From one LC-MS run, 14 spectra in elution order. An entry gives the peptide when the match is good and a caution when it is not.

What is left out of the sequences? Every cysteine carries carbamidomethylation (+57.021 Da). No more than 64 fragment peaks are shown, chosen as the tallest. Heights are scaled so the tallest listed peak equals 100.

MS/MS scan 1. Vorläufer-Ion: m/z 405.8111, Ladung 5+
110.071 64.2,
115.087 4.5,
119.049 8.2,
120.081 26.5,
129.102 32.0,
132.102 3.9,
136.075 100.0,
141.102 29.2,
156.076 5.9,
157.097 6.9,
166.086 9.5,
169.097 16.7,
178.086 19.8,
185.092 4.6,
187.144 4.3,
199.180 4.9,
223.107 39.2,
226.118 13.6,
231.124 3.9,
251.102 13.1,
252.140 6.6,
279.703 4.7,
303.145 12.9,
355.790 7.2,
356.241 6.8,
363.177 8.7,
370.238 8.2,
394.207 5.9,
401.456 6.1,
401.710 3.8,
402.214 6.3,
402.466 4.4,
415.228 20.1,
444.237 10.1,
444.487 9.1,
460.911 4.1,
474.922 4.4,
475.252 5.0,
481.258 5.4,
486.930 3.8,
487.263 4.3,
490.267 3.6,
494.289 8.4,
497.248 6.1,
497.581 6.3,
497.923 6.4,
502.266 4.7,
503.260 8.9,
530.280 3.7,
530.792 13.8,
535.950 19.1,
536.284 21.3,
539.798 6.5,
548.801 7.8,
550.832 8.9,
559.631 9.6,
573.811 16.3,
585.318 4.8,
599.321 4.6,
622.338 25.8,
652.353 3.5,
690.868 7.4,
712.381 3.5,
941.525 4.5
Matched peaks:
  166.09 y1
  303.15 y2
  585.32 y5
  573.81 y10++
  622.34 y11++
  415.23 y11+++
  690.87 y12++
  460.91 y12+++
  535.95 y14+++
  559.63 y15+++
  251.10 b2
  481.26 y8-NH3++
  223.11 a2
  141.10 int. PA-CO
  157.10 int. SP-CO
  169.10 int. PA
  185.09 int. SP
  226.12 int. PQ
  363.18 int. PQH
  394.21 int. PAPQ
  110.07 H immonium
  120.08 F immonium
  136.08 Y immonium
  536.28 y14+++ iso1
Possible peptides:
1. YSPAPQHPPAHKQGPKHF with an M+1 precursor - secure, 99%
Intensity explained: 63%; Taxon: Homo sapiens; Order taken from the database: Y1-S2, P5-Q6, P9-Q13, G14-K16

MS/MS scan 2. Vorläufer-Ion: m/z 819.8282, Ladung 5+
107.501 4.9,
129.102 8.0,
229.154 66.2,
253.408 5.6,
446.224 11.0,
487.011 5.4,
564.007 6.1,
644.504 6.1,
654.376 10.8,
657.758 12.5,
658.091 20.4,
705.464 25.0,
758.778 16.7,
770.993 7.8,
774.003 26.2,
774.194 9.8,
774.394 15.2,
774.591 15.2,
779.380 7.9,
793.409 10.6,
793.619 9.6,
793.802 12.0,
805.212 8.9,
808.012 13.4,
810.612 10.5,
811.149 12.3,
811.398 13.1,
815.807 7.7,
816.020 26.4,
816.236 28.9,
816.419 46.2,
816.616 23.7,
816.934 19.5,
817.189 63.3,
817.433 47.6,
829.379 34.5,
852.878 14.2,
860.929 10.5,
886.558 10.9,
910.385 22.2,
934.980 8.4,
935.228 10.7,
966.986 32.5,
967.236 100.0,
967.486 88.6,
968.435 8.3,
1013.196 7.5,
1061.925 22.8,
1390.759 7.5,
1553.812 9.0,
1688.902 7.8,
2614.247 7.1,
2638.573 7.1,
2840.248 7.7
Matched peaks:
  229.15 y2
  654.38 y6
  774.00 y14++
  886.56 y16++
  657.76 y18+++
  758.78 y21+++
  829.38 b8
  852.88 b16++
  910.39 b17++
  1061.93 b20++
  816.02 p-NH3^5
  658.09 y18+++ iso1
Possible peptides:
1. RSSTNPADSRTEASEDDMGDKAPKRAKPIKKAPKAEPL with an M+2 precursor - uncertain, 60%
2. something else - uncertain, 40%

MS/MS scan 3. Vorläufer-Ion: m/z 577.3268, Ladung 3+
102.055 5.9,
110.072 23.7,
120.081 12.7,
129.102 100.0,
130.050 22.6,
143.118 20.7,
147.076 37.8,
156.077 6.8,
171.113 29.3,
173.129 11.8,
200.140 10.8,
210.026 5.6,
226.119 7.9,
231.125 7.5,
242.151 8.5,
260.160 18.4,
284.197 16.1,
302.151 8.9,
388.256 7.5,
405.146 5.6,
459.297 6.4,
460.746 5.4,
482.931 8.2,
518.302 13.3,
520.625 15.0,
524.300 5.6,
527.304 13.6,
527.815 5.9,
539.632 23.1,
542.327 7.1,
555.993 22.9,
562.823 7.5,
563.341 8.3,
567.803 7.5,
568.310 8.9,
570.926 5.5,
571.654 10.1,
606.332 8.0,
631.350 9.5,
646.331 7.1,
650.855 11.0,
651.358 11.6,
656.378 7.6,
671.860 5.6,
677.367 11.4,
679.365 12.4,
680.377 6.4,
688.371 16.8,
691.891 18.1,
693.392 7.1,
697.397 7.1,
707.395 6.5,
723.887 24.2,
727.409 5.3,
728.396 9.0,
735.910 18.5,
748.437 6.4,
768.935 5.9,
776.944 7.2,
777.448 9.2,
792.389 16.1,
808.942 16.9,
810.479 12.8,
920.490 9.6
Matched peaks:
  147.08 y1
  260.16 y2
  388.26 y3
  459.30 y4
  606.33 y5
  677.37 y6
  792.39 y7
  920.49 y8
  460.75 y8++
  631.35 y11++
  688.37 y12++
  723.89 y13++
  482.93 y13+++
  520.63 y14+++
  808.94 y15++
  539.63 y15+++
  171.11 b2
  284.20 b3
  810.48 b8
  527.30 b10++
  562.82 b11++
  671.86 b13++
  735.91 b14++
  130.05 y1-NH3
  242.15 y2-H2O
  542.33 y5-CH4SO
  728.40 y7-CH4SO
  679.37 y12-H2O++
  691.89 y13-CH4SO++
  776.94 y15-CH4SO++
  518.30 b10-H2O++
  143.12 a2
  555.99 p-CH4SO+++
  571.65 p-NH3+++
  200.14 int. AK
  405.15 int. DAM[Oxidation]A
  777.45 y15-CH4SO++ iso1
Possible peptides:
1. LGLANKNVKDAM[Oxidation]AKIQ - secure, 99%
Precursor error: +1.7 ppm; Intensity explained: 62%; Taxon: Homo sapiens; Order taken from the database: K6-V8

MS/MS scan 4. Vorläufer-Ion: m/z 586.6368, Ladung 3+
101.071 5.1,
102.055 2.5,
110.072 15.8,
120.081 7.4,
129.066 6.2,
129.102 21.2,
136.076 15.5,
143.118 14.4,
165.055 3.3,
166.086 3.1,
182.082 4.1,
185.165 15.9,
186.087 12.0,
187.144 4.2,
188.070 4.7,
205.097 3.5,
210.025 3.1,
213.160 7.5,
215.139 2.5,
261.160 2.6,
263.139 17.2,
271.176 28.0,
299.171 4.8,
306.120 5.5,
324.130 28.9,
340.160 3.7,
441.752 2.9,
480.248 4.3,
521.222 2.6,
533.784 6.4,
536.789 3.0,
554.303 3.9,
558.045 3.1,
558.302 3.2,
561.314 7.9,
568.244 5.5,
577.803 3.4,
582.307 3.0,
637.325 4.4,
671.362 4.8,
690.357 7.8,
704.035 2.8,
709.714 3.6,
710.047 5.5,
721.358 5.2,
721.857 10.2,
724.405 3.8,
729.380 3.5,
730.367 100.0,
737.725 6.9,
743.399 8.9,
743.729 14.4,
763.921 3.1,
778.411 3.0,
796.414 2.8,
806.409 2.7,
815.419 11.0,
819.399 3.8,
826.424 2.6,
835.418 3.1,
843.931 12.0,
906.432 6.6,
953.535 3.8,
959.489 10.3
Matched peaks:
  205.10 y1
  561.31 y4
  690.36 y5
  819.40 y6
  906.43 y7
  730.37 y12++
  815.42 y14++
  843.93 y15++
  129.07 b2
  186.09 b3
  299.17 b4
  724.41 b8
  721.36 y12-H2O++
  721.86 y12-NH3++
  806.41 y14-H2O++
  835.42 y15-NH3++
  101.07 a2
  271.18 a4
  554.30 int. PRTAQ
  102.06 E immonium
Possible peptides:
1. AGGIPRTAQSEETRVW - secure, 99%
Precursor error: +1.7 ppm; Intensity explained: 45%; Taxon: Homo sapiens; Order taken from the database: P5-A8, T13-V15

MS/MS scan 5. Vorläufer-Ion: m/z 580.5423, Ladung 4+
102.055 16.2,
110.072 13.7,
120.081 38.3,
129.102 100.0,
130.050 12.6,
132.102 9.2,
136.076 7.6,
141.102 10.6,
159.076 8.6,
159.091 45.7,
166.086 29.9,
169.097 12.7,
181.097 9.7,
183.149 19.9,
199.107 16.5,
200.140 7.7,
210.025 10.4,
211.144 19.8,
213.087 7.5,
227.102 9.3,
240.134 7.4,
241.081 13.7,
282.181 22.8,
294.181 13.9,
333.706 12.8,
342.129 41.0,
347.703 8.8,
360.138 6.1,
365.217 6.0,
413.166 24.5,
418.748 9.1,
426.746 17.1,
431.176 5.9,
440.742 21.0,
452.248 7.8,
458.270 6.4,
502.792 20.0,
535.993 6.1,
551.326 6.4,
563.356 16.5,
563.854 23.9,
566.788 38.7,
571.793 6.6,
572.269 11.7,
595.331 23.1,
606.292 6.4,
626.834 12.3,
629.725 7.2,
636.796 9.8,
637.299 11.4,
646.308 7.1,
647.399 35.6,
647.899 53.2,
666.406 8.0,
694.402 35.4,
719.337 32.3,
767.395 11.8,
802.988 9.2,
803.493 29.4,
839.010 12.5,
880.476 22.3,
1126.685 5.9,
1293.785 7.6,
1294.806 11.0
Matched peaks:
  166.09 y1
  294.18 y2
  365.22 y3
  452.25 y4
  606.29 y10++
  719.34 y12++
  458.27 b4
  595.33 b5
  694.40 b6
  347.70 b6++
  880.48 b7
  440.74 b7++
  666.41 a6
  342.13 int. PED
  102.06 E immonium
  110.07 H immonium
  120.08 F immonium
  159.09 W immonium
Possible peptides:
1. ISTRHVWPEDCEQKVSAKF with an M+2 precursor - secure, 99%
Intensity explained: 34%; Taxon: Homo sapiens; Order taken from the database: I1-R4, P8-E9, D10-V15

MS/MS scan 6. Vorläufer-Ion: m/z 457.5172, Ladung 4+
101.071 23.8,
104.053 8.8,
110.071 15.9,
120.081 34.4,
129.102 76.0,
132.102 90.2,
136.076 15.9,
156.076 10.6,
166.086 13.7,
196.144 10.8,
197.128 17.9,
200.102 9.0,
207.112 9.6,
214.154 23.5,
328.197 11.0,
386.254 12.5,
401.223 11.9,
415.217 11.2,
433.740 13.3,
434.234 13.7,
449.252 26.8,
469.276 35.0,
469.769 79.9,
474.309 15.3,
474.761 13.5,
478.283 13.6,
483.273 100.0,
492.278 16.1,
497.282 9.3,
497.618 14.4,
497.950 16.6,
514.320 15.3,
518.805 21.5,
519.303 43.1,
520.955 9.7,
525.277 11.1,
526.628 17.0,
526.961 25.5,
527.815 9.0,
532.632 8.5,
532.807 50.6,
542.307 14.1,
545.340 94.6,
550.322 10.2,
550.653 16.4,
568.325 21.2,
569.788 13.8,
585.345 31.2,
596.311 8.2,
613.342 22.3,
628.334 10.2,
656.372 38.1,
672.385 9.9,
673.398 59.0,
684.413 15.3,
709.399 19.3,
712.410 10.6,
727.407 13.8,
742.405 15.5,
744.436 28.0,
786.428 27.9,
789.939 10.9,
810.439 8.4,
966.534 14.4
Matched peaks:
  132.10 y1
  545.34 y5
  673.40 y6
  744.44 y7
  492.28 b9++
  532.63 b15+++
  656.37 y6-NH3
  328.20 y6-H2O++
  727.41 y7-NH3
  810.44 b7-NH3
  433.74 b8-H2O++
  434.23 b8-NH3++
  483.27 b9-H2O++
  532.81 b10-H2O++
  568.33 b11-H2O++
  789.94 b15-NH3++
  101.07 a1
  214.15 a2
  200.10 int. AQ
Possible peptides:
1. QLKEKEAGVVAQARSVL with an M+1 precursor - probable, 90%
Intensity explained: 42%; Taxon: Homo sapiens; Order taken from the database: Q1-V9, A13-S15

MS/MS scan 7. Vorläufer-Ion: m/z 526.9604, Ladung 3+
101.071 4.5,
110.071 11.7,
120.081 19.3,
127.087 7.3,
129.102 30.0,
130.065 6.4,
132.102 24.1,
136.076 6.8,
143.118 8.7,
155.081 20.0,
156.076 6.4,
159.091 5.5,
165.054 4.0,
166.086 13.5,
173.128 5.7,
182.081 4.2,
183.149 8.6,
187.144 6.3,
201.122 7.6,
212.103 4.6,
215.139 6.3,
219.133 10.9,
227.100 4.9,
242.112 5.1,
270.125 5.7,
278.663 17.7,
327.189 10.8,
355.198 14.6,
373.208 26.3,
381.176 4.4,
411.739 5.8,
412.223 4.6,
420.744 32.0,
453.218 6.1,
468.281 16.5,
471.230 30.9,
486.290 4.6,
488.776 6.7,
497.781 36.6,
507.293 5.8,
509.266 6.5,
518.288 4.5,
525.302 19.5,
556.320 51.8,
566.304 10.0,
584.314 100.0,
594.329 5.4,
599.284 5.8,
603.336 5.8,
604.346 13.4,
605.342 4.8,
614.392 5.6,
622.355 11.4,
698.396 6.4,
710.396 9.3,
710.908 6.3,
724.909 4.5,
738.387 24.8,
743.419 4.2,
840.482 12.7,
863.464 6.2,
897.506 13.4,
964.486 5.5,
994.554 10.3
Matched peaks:
  132.10 y1
  219.13 y2
  373.21 y4
  486.29 y5
  840.48 y8
  420.74 y8++
  897.51 y9
  994.55 y10
  497.78 y10++
  724.91 y14++
  471.23 b4
  584.31 b5
  738.39 b7
  964.49 b9
  603.34 b11++
  201.12 y2-H2O
  355.20 y4-H2O
  468.28 y5-H2O
  411.74 y8-H2O++
  488.78 y10-H2O++
  453.22 b4-H2O
  566.30 b5-H2O
  594.33 b11-H2O++
  556.32 a5
  710.40 a7
  127.09 int. PG-CO
  155.08 int. PG
  227.10 int. PE
  242.11 int. PGS
  381.18 int. PGPE
  622.36 int. PGPEKL
  101.07 Q immonium
Possible peptides:
1. ERQGLPGPEKLPGSL with an M+1 precursor - secure, 99%
Intensity explained: 66%; Taxon: Homo sapiens; Order taken from the database: R2-G4, P8-E9, P12-G13

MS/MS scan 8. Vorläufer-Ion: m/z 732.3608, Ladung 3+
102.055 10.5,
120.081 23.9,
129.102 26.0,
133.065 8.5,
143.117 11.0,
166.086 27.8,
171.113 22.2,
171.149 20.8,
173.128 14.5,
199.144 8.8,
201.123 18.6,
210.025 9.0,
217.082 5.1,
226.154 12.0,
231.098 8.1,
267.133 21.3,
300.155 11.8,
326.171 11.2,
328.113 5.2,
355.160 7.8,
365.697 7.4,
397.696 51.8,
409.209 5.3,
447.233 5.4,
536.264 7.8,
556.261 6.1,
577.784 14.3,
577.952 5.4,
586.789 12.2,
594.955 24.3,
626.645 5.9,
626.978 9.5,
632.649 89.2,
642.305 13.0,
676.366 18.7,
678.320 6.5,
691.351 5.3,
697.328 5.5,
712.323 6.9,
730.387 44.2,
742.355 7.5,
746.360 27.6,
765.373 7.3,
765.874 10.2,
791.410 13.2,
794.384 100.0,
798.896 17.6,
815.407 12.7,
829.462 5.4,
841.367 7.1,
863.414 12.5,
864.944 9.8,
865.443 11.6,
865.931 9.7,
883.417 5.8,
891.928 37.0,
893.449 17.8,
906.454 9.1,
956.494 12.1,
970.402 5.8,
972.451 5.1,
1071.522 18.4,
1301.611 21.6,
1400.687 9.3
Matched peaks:
  166.09 y1
  697.33 y5
  794.38 y6
  397.70 y6++
  893.45 y7
  447.23 y7++
  171.11 b2
  746.36 b7
  956.49 b9
  1071.52 b10
  536.26 b10++
  586.79 b11++
  1301.61 b12
  1400.69 b13
  730.39 y6-CH4SO
  365.70 y6-CH4SO++
  577.78 b11-H2O++
  642.31 b12-H2O++
  143.12 a2
  326.17 int. PLD
  556.26 int. PLDTE
  102.06 E immonium
  120.08 F immonium
Possible peptides:
1. VACTRGTPLDTEVPM[Oxidation]ERVF with an M+1 precursor - secure, 99%
Intensity explained: 47%; Taxon: Homo sapiens; Order taken from the database: V1-A2, C3-T7, P8-L9, M15-V18

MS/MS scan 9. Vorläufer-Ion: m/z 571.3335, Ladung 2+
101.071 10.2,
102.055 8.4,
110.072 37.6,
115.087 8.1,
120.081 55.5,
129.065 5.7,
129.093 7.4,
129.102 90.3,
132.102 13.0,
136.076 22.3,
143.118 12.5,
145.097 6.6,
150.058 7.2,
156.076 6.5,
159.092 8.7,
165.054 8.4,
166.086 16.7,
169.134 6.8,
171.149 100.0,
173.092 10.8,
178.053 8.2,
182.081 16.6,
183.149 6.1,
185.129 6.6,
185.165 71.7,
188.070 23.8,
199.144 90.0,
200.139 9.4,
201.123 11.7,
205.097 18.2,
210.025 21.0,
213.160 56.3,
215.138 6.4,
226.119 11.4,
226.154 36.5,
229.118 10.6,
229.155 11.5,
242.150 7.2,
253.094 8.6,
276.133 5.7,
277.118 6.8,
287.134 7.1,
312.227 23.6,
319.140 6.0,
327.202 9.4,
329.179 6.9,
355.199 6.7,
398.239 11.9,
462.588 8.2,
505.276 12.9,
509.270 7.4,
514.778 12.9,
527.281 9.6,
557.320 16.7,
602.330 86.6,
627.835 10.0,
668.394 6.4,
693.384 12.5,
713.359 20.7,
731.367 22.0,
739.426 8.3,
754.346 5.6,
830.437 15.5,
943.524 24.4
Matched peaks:
  205.10 y1
  276.13 y2
  505.28 y4
  602.33 y5
  731.37 y6
  830.44 y7
  943.52 y8
  199.14 b2
  312.23 b3
  713.36 y6-H2O
  171.15 a2
  327.20 int. PKT
  355.20 int. EPK
  398.24 int. PKTA
  102.06 E immonium
  159.09 W immonium
Possible peptides:
1. VVLVEPKTAW - secure, 99%
Precursor error: -1.6 ppm; Intensity explained: 38%; Taxon: Homo sapiens; Order taken from the database: K7-T8

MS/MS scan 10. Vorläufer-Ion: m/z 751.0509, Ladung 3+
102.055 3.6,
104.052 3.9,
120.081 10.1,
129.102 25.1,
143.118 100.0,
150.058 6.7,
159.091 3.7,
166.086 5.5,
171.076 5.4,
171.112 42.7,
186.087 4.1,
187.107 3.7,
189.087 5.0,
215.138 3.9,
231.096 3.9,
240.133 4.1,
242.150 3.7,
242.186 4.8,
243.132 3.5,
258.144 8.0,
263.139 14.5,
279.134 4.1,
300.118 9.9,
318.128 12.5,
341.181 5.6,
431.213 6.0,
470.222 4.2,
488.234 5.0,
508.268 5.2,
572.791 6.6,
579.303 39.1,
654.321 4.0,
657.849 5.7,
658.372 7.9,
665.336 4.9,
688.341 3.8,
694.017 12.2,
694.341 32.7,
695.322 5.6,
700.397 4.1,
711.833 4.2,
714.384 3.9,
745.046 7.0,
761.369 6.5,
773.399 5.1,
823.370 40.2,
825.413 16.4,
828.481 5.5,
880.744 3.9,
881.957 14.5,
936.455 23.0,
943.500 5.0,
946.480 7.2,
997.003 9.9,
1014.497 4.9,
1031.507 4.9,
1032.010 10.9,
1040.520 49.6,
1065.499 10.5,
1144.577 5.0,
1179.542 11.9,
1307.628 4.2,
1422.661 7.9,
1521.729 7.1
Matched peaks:
  166.09 y1
  508.27 y3
  579.30 y4
  823.37 y6
  936.46 y7
  1065.50 y8
  1179.54 y9
  1307.63 y10
  654.32 y10++
  1422.66 y11
  711.83 y11++
  1521.73 y12
  761.37 y12++
  825.41 y13++
  881.96 y14++
  946.48 y15++
  997.00 y16++
  1040.52 y17++
  694.02 y17+++
  171.11 b2
  258.14 b3
  488.23 b5
  828.48 b8
  943.50 b9
  657.85 b12++
  714.38 b13++
  1031.51 y17-H2O++
  1032.01 y17-NH3++
  240.13 b3-H2O
  341.18 b4-H2O
  470.22 b5-H2O
  143.12 a2
  745.05 p-NH3+++
  171.08 int. ST-H2O
  187.11 int. VS
  189.09 int. ST
  215.14 int. EI-CO
  231.10 int. TE
  242.19 int. IK
  243.13 int. EI
  300.12 int. STE-H2O
  318.13 int. STE
  431.21 int. STEI
  102.06 E immonium
  120.08 F immonium
  159.09 W immonium
Possible peptides:
1. AVSTEIKVDKNEIEDARWF with an M+1 precursor - secure, 99%
Intensity explained: 79%; Taxon: Homo sapiens; Order taken from the database: A1-V2, E14-D15, R17-W18

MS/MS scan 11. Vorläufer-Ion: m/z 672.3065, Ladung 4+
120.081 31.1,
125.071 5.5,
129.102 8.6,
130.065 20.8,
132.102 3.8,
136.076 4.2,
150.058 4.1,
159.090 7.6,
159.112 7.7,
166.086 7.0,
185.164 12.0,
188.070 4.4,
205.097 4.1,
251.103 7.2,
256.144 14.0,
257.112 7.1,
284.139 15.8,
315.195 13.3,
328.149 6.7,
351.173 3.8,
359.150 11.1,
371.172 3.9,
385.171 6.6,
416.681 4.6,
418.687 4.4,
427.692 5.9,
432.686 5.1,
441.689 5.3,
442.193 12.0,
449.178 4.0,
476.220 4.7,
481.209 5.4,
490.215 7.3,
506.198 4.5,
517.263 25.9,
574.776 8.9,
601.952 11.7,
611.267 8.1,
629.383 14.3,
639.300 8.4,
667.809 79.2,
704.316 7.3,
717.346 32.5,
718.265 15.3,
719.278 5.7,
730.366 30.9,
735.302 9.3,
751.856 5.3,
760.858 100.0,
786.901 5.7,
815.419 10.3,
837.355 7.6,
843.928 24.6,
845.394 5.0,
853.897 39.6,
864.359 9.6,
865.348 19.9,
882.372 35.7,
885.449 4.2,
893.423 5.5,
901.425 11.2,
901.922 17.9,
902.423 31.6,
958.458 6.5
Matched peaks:
  132.10 y1
  629.38 y5
  315.20 y5++
  517.26 y9++
  574.78 y10++
  639.30 y11++
  667.81 y12++
  717.35 y13++
  760.86 y14++
  853.90 y15++
  902.42 y16++
  601.95 y16+++
  735.30 b7
  882.37 b8
  441.69 b8++
  490.22 b9++
  885.45 y8-NH3
  751.86 y14-H2O++
  893.42 y16-H2O++
  449.18 b4-NH3
  506.20 b5-NH3
  359.15 b7-H2O++
  864.36 b8-H2O
  865.35 b8-NH3
  432.69 b8-H2O++
  481.21 b9-H2O++
  256.14 int. PW-CO
  284.14 int. PW
  371.17 int. PWS
  120.08 F immonium
  159.09 W immonium
  442.19 b8++ iso1
Possible peptides:
1. QAEHGPDFPWSVGEDMSADGRRQL with an M+1 precursor - probable, 90%
Intensity explained: 67%; Taxon: Homo sapiens; Order taken from the database: Q1-D7, M16-D19, G20-Q23

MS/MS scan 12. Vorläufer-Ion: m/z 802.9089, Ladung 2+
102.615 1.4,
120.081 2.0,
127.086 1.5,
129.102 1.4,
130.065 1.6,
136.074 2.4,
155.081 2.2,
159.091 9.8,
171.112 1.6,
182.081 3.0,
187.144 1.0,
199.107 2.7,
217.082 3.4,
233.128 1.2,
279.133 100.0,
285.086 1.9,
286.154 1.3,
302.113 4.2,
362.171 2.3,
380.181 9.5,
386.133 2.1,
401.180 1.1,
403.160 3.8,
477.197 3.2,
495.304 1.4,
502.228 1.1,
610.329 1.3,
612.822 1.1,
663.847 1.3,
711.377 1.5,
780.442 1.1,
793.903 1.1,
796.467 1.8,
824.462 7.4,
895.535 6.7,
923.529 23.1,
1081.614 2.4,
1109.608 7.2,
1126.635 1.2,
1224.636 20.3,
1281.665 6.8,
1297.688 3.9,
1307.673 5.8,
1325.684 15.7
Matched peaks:
  182.08 y1
  279.13 y2
  380.18 y3
  155.08 b2
  495.30 b5
  610.33 b6
  711.38 b7
  824.46 b8
  923.53 b9
  1109.61 b10
  1224.64 b11
  612.82 b11++
  1325.68 b12
  362.17 y3-H2O
  477.20 y4-H2O
  1307.67 b12-H2O
  127.09 a2
  796.47 a8
  895.54 a9
  1081.61 a10
  1297.69 a12
  171.11 int. TP-CO
  199.11 int. TP
  217.08 int. DT
  286.15 int. VW
  302.11 int. WD
  401.18 int. VWD
  403.16 int. WDT
  502.23 int. VWDT
  136.07 Y immonium
  159.09 W immonium
Possible peptides:
1. GPLARDTLVWDTPY with an M+1 precursor - secure, 99%
Intensity explained: 91%; Taxon: Homo sapiens; Order taken from the database: G1-P2, L3-R5

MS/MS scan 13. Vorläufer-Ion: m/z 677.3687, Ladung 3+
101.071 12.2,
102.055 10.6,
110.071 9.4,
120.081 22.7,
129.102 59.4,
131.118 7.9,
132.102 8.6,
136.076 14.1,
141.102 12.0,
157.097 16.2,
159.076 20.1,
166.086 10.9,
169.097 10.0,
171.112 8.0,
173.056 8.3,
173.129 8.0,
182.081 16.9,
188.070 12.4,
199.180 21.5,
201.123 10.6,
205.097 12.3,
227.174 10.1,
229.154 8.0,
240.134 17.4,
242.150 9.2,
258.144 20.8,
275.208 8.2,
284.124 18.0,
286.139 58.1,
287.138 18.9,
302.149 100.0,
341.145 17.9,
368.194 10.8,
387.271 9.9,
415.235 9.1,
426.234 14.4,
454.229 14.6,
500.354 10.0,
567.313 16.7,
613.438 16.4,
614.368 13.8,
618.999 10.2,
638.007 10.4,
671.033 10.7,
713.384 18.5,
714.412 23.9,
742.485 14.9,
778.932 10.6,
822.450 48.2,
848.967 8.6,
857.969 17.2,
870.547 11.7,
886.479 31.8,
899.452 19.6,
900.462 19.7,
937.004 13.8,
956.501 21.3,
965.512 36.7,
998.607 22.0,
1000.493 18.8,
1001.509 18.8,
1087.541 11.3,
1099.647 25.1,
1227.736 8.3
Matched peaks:
  132.10 y1
  387.27 y3
  500.35 y4
  613.44 y5
  742.49 y6
  870.55 y7
  1099.65 y10
  1227.74 y11
  614.37 y11++
  714.41 y13++
  778.93 y14++
  822.45 y15++
  857.97 y16++
  886.48 y17++
  937.00 y18++
  965.51 y19++
  157.10 b2
  258.14 b3
  848.97 y16-H2O++
  956.50 y19-H2O++
  240.13 b3-H2O
  368.19 b5-H2O
  129.10 a2
  671.03 p-H2O+++
  159.08 int. GT
  199.18 int. LL-CO
  227.17 int. LL
  101.07 Q immonium
  102.06 E immonium
Possible peptides:
1. VGTGASEAEKTGAQELLRVL with an M+1 precursor - secure, 99%
Intensity explained: 47%; Taxon: Homo sapiens; Order taken from the database: A8-E9, T11-A13, R18-V19

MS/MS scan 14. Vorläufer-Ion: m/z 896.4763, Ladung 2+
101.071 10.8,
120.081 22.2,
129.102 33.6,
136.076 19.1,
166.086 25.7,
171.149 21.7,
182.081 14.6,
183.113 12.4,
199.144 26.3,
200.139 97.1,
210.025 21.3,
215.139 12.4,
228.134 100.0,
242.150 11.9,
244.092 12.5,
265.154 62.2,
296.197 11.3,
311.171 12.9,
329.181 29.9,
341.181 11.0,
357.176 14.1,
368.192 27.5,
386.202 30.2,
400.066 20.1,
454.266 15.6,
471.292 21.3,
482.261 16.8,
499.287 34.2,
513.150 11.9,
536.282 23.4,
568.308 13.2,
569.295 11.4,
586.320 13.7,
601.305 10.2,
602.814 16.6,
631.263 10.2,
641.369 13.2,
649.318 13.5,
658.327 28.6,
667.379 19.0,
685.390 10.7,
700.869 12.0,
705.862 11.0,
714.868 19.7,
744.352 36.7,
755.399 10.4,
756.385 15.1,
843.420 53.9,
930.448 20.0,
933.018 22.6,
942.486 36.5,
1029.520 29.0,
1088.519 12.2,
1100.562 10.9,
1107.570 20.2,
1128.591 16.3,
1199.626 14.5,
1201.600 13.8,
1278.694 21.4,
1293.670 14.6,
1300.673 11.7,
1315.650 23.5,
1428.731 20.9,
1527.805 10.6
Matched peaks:
  166.09 y1
  265.15 y2
  1107.57 y10
  1293.67 y12
  228.13 b2
  329.18 b3
  386.20 b4
  499.29 b5
  586.32 b6
  685.39 b7
  1315.65 b13
  658.33 b13++
  1428.73 b14
  714.87 b14++
  1527.81 b15
  311.17 b3-H2O
  368.19 b4-H2O
  482.26 b5-NH3
  568.31 b6-H2O
  569.30 b6-NH3
  667.38 b7-H2O
  755.40 b8-NH3
  649.32 b13-H2O++
  705.86 b14-H2O++
  200.14 a2
  471.29 a5
  171.15 int. VV-CO
  199.14 int. VV
  215.14 int. LT
  242.15 int. QL
  244.09 int. DQ
  357.18 int. DQL
  101.07 Q immonium
  120.08 F immonium
Possible peptides:
1. NLTGLSVSN[Deamidated]GKDQLVVF - probable, 85%
2. NLTGLSVSNGKDQ[Deamidated]LVVF - outside chance, 5%
The fragments leave the site open.
Precursor error: -1.9 ppm; Intensity explained: 59%; Taxon: Homo sapiens; Order taken from the database: N1-L2, S8-Q13

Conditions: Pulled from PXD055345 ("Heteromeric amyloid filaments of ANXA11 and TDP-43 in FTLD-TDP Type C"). Derived from Homo sapiens. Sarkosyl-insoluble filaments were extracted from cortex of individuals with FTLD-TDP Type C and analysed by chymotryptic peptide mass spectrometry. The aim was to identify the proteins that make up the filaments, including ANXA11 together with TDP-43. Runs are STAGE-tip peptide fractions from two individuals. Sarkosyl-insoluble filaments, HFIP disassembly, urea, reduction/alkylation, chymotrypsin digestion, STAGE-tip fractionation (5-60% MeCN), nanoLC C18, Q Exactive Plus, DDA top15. Proteins were subjected to digestion with chymotrypsin. Mass spectrometer: Q Exactive Plus. Fragmentation method: HCD.